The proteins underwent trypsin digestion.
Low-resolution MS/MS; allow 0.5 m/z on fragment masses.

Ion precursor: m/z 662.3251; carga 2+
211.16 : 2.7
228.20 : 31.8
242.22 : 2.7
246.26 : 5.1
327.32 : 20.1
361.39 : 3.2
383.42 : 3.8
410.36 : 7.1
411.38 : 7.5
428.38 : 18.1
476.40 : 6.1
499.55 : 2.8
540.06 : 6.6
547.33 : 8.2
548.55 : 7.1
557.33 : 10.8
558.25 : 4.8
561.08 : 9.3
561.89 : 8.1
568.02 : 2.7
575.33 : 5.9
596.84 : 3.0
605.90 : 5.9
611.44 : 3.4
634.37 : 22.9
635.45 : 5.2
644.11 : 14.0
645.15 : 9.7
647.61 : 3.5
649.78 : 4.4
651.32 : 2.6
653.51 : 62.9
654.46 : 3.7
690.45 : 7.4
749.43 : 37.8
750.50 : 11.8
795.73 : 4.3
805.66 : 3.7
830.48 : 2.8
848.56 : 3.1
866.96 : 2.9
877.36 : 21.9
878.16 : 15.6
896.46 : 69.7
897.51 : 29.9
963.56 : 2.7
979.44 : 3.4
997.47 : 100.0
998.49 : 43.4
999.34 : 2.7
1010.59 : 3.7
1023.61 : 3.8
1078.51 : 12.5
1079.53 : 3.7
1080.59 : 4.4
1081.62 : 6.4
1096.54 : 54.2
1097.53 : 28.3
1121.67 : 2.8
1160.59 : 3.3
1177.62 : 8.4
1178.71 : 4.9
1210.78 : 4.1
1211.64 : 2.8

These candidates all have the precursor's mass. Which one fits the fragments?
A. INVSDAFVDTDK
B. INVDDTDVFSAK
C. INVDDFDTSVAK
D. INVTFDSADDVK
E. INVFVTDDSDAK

D, i.e. INVTFDSADDVK.

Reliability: 99%
Annotation: 211.16 b(2)-NH3; 228.20 b(2); 246.26 y(2); 327.32 b(3); 361.39 y(3); 410.36 b(4)-H2O; 411.38 b(4)-NH3; 428.38 b(4); 476.40 y(4); 547.33 y(5); 557.33 b(5)-H2O; 558.25 b(5)-H2O 13C; 575.33 b(5); 605.90 y(11)++; 634.37 y(6); 635.45 y(6) 13C; 653.51 parent-H2O++; 690.45 b(6); 749.43 y(7); 750.50 y(7) 13C; 830.48 b(8)-H2O; 848.56 b(8); 896.46 y(8); 897.51 y(8) 13C; 963.56 b(9); 979.44 y(9)-H2O; 997.47 y(9); 998.49 y(9) 13C; 1078.51 b(10); 1096.54 y(10); 1097.53 y(10) 13C; 1160.59 b(11)-NH3; 1177.62 b(11); 1178.71 b(11) 13C